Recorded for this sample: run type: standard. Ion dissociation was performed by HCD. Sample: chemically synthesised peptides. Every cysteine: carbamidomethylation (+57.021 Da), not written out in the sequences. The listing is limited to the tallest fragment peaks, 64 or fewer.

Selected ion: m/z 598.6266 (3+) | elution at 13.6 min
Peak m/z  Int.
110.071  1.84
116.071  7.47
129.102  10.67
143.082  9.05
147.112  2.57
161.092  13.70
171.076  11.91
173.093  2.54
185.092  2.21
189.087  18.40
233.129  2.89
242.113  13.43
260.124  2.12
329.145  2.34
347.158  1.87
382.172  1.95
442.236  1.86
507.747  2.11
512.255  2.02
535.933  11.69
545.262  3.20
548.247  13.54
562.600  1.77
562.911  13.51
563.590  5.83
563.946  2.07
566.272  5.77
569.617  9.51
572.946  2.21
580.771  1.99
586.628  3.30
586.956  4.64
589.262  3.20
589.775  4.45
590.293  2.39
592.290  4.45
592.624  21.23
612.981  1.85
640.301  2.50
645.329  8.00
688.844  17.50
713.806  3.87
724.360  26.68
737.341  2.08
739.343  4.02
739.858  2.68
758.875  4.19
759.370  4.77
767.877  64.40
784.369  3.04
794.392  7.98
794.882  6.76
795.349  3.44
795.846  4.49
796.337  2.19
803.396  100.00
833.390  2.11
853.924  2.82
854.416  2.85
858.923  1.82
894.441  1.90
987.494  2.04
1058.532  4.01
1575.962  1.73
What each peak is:
129.102	y1-18
147.112	y1
161.092	a2
171.076	b2-18
173.093	int. TA
185.092	int. SP
189.087	b2
242.113	b3-18
260.124	b3
329.145	b4-18
347.158	b4
512.255	y14^3
535.933	y15^3
548.247	y5
569.617	y16^3
592.624	parent-18^3
645.329	y11^2
688.844	y12^2
724.360	y13^2
758.875	y14-18^2
759.370	y14-17^2
767.877	y14^2
794.392	y15-18^2
794.882	y15-17^2
803.396	y15^2
853.924	y16^2
What it could be:
* STASASPRSCLKPSCGK	0.99
Modifications: only the fixed ones; Calculated monoisotopic mass: 1792.8560 Da; Precursor mass error: +1.1 ppm; Bonds covered: 8 of 16; Order not fixed by the main ion series: P7-K12, P13-G16